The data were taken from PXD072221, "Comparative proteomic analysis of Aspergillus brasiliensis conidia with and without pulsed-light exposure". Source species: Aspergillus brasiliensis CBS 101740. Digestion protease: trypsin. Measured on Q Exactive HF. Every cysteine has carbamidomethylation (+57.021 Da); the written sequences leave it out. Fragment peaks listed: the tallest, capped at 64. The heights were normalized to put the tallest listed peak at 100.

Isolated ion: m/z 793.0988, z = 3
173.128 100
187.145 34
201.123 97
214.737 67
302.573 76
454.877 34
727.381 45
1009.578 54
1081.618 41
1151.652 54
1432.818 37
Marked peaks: 1009.578 y8+, 1151.652 y10+, 1432.818 y13+, 201.123 b2+, 173.128 a2+
ID: SILVDNTSDPALAASYPVFLRK
Confidence in the match: tentative, 60%
Measured neutral mass: 2376.275 Da